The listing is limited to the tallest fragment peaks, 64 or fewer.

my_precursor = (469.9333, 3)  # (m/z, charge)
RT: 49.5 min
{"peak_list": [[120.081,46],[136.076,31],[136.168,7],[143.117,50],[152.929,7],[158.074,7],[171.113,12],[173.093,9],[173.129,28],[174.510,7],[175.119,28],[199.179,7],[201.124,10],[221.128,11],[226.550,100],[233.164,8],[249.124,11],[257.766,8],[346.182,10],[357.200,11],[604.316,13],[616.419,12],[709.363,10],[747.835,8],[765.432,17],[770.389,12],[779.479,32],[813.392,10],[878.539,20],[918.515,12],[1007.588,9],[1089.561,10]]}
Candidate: VAETEVYSLIKR
Est. probability: 99%
Next best: none found
PTMs: none
Chemical formula: C63H106N16O20
Monoisotopic mass: 1406.7769 Da
Precursor mass error: +0.8 ppm
Share of listed intensity explained: 34%
Backbone bonds with an ion: 6 of 11
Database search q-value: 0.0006
From protein: Protein kinase domain-containing protein (FOMPIDRAFT_86274, S8EUX0)
Observed mass: 1406.778 Da
Residues whose order the peaks leave open: V1-A2, E3-T4, S8-K11
Fragment matches:
  136.08 Y immonium
  143.12 a2
  171.11 b2
  175.12 y1
  616.42 y5
  779.48 y6
  878.54 y7
  1007.59 y8

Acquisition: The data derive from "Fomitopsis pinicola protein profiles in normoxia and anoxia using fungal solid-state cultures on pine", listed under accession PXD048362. Species: Fomitopsis pinicola. Enzyme: trypsin. The data come from Orbitrap Exploris 480.